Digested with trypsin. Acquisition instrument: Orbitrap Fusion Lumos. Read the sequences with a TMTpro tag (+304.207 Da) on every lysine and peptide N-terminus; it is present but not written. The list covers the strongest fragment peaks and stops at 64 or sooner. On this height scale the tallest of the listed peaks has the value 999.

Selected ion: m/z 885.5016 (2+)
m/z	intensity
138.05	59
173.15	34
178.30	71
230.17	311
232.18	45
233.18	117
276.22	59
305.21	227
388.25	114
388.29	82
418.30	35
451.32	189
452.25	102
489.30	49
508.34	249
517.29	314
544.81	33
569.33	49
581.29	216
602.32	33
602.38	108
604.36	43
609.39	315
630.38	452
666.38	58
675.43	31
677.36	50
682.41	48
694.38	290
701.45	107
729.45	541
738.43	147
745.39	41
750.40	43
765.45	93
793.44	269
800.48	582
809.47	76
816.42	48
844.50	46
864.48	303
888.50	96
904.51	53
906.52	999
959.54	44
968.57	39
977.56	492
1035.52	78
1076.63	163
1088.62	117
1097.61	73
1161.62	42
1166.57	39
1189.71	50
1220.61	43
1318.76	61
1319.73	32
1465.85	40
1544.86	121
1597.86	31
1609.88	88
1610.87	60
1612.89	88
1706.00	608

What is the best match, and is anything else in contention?
- M[+15.9949]ELVAPAETGK, probability 0.99

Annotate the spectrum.
mz,ion
451.32,y(1) +K
508.34,y(2) +G
609.39,y(3) +T
738.43,y(4) +E
809.47,y(5) +A
906.52,y(6) +P
977.56,y(7) +A
1076.63,y(8) +V
1189.71,y(9) +L
1318.76,y(10) +E
452.25,b(1) +M[+15.9949]
581.29,b(2) +E
694.38,b(3) +L
793.44,b(4) +V
864.48,b(5) +A
1161.62,b(8) +PAE
888.50,y(6)-H2O
959.54,y(7)-H2O
517.29,b(2)-CH4SO
630.38,b(3)-CH4SO
729.45,b(4)-CH4SO
800.48,b(5)-CH4SO
968.57,b(7)-CH4SO
1097.61,b(8)-CH4SO
666.38,a(3)
765.45,a(4)
305.21,tag ion

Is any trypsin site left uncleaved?
None present.